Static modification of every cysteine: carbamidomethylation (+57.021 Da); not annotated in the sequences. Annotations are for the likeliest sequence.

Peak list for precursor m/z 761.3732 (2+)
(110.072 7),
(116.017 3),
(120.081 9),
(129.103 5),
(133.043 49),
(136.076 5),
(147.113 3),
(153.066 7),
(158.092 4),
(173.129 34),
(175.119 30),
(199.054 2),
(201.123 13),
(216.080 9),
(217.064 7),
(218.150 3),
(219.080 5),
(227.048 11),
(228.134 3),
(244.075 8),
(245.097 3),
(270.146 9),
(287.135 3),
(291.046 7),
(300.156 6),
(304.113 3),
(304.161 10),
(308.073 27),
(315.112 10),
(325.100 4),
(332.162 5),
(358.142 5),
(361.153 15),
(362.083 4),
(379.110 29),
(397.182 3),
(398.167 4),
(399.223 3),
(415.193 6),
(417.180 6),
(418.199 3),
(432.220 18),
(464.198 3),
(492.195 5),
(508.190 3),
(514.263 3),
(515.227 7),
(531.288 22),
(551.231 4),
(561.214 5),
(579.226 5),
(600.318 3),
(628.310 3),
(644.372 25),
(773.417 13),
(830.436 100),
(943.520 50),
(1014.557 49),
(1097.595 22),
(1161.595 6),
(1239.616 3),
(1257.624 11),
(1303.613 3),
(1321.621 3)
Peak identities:
* 175.119 = y1 +R
* 304.161 = y2 +E
* 432.220 = y3 +Q
* 531.288 = y4 +V
* 644.372 = y5 +I
* 773.417 = y6 +E
* 830.436 = y7 +G
* 943.520 = y8 +L
* 1014.557 = y9 +A
* 1161.595 = y10 +M(+15.99)
* 1321.621 = y11 +C
* 201.123 = b2 +SL
* 361.153 = b3 +C
* 508.190 = b4 +M(+15.99)
* 579.226 = b5 +A
* 158.092 = y1-NH3
* 287.135 = y2-NH3
* 415.193 = y3-NH3
* 514.263 = y4-NH3
* 1097.595 = y10-CH4SO
* 1257.624 = y11-CH4SO
* 1303.613 = y11-H2O
* 515.227 = b5-CH4SO
* 561.214 = b5-H2O
* 628.310 = b6-CH4SO
* 173.129 = a2
* 551.231 = a5
* 219.080 = M(+15.99)A internal
* 228.134 = VQ internal
* 300.156 = LGE internal
* 308.073 = CM(+15.99) internal
* 332.162 = M(+15.99)AL internal
* 379.110 = CM(+15.99)A internal
* 399.223 = GEIV internal
* 492.195 = LCM(+15.99)A internal
* 133.043 = immonium C(cam)
First choice: SLCM(+15.99)ALGEIVQER
Est. probability: 99%
Formula: C62H108N18O22S2
Calculated mass: 1520.7327 Da
Share of listed intensity explained: 80%
Stretches of unproven order: S1-L2

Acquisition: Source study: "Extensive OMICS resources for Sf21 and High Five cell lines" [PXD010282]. Species in the dataset: Spodoptera frugiperda and Trichoplusia ni. Experimental condition: strain: Sf21; material: cells; extract: tryptic peptides, high pH reversed-phase prefractionated; method: MaxQuant Andromeda peak list, HCD FTMS. Digestion: trypsin. These are deconvoluted peaks, so an ion of higher charge, the precursor included, can appear at its 1+ m/z.